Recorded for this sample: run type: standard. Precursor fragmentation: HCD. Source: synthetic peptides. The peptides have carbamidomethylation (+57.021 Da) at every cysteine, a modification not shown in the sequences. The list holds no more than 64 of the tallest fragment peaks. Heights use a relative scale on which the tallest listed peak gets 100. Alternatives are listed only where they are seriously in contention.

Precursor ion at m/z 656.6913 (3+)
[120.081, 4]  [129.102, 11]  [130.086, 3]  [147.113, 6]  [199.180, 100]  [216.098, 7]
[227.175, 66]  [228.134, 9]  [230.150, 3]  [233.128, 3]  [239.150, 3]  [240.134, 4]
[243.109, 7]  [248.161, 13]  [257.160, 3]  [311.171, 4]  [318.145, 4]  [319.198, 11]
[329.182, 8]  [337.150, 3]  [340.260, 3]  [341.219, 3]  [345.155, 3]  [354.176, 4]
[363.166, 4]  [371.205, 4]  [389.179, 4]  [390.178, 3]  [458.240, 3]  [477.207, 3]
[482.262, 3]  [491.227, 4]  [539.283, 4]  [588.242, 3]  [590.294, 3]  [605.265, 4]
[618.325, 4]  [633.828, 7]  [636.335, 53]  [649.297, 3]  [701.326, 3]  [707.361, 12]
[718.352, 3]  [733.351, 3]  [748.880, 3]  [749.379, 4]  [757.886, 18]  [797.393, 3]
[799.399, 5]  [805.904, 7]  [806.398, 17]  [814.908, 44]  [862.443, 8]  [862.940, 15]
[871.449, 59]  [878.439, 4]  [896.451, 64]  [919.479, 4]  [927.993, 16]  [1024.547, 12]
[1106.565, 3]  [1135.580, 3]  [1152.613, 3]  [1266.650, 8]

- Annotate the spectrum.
  * 199.180 = a2
* 227.175 = b2
* 896.451 = y8
* 871.449 = y15^2+
* 636.335 = y6
* 814.908 = y14^2+
* 757.886 = y13^2+
* 806.398 = y14-NH3^2+
* 927.993 = y16^2+
* 862.940 = y15-NH3^2+
* 248.161 = y2
* 1024.547 = y9
* 707.361 = y12^2+
* 319.198 = y3
* 129.102 = y1-H2O
* 228.134 = internal IN
* 329.182 = internal INT
* 1266.650 = y11
* 862.443 = y15-H2O^2+
* 805.904 = y14-H2O^2+
* 243.109 = internal NQ
* 633.828 = y11^2+
* 216.098 = internal NT
* 147.113 = y1
* 799.399 = y7
* 311.171 = internal INT-H2O
* 363.166 = internal NTF
* 749.379 = y13-NH3^2+
* 539.283 = y5
* 878.439 = y8-H2O
* 371.205 = internal NQK
* 919.479 = y16-NH3^2+
* 389.179 = internal PGYA
* 318.145 = internal YPG
* 120.081 = imm. F
* 618.325 = y6-H2O
* 491.227 = internal TFNQ
* 1152.613 = y10
* 390.178 = internal FNQ
* 477.207 = internal NTFN
* 748.880 = y13-H2O^2+
* 345.155 = internal NTF-H2O
* 482.262 = y4
* 1135.580 = y10-NH3
* 649.297 = internal PYPGYA
* 130.086 = y1-NH3
* 257.160 = internal QK
* 230.150 = y2-H2O
* 340.260 = b3
* 341.219 = internal LIN

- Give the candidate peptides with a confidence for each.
  ILINTFNQKPYPGYATK - 0.99

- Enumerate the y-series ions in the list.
  y1, y2, y3, y4, y5, y6, y7, y8, y9, y10, y11, y12, y13, y14, y15 and y16.

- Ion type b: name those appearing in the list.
  b2 and b3.

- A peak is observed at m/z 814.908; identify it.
  The identity of the m/z 814.908 peak is y14^2+: the last 14 residues (NTFNQKPYPGYATK), charge 2+.